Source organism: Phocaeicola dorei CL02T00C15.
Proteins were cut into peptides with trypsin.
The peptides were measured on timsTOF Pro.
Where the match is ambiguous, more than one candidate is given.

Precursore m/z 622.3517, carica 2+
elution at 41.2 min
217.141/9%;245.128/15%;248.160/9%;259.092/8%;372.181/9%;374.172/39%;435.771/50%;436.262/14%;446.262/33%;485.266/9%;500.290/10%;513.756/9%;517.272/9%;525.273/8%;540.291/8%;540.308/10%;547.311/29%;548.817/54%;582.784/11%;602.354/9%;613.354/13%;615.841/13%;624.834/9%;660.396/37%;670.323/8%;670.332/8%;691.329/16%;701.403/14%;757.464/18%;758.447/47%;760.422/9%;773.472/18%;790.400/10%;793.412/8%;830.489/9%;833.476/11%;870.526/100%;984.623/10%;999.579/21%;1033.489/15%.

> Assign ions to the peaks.
ion	m/z
y8	870.53
y10²⁺	548.82
y8²⁺	435.77
b3	374.17
y6	660.40
y4	446.26
y5	547.31
y9	999.58
y7	773.47
b2	245.13
p-H2O²⁺	613.35
y10-NH3²⁺	540.31
y9²⁺	500.29
y2	248.16

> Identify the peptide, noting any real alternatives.
FPEPIITPTTK
Conf.: firm, 99%

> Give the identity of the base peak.
What appears at m/z 870.526 is y8, namely the last 8 residues (PIITPTTK), charge 1+.